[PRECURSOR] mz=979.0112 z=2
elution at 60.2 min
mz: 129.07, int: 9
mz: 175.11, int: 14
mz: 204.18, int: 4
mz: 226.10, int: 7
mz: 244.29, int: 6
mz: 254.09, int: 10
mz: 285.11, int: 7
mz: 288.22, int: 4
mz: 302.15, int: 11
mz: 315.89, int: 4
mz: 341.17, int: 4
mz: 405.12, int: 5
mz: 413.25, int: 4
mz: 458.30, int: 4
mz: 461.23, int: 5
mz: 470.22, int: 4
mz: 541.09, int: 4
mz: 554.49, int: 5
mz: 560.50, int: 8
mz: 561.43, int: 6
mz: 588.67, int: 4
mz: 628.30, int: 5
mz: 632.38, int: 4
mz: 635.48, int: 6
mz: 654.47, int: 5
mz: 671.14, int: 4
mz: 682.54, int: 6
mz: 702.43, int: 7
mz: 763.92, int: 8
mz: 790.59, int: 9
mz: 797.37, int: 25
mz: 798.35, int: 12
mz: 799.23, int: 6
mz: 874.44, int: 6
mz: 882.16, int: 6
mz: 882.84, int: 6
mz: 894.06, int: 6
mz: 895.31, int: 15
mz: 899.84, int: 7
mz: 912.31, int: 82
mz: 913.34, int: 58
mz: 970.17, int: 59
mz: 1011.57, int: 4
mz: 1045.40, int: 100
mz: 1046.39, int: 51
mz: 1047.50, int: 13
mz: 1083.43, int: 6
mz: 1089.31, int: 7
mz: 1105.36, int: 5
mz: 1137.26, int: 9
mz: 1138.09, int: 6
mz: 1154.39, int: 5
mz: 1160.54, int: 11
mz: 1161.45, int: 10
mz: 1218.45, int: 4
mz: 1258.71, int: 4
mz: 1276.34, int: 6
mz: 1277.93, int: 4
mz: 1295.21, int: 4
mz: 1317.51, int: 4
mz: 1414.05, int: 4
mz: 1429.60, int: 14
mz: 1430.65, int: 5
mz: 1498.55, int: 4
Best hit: RPSEIVDDPQFIVGGATR
Chance of being right: 0.99
Runners-up: nothing close
PTMs: none; Formula: C85H137N25O28; Calculated mass: 1956.0065 Da; Cleavages seen: 8 of 17; Source protein: Calpain-1 catalytic subunit (capn11.L, Q6PAF2); Location: 80-97; Species: Xenopus laevis; Residues whose order the peaks leave open: R1-P2, I5-D7, P9-Q10, F11-V13, G14-T17
Fragment annotation:
- y(1), 175.11
- y(5), 461.23
- y(10), 1045.40
- y(11), 1160.54
- b(2), 254.09
- b(3), 341.17
- b(4), 470.22
- b(7), 797.37
- b(8), 912.31
- b(10), 1137.26
- b(8)-17, 895.31
- a(1), 129.07
- a(2), 226.10
- a(6), 654.47
- precursor-18^2, 970.17
- b(7) 13C, 798.35
- b(8) 13C, 913.34
- y(10) 13C, 1046.39
- b(10) 13C, 1138.09

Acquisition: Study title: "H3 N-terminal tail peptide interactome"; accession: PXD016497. The sample under study is from Xenopus laevis. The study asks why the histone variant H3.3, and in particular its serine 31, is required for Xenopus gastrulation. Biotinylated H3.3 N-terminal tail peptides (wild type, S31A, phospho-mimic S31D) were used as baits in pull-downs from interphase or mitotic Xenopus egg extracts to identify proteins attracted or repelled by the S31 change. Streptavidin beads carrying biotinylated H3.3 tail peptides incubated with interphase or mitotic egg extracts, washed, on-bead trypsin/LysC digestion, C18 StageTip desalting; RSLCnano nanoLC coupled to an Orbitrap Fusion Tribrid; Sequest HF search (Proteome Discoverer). Experimental condition: material: egg extract; extract: biotinylated H3.3 N-terminal tail peptide pull-down, streptavidin beads. The enzyme used for digestion was trypsin. Fragmentation: HCD. Fragments were measured at unit resolution, so match them within 0.5 m/z.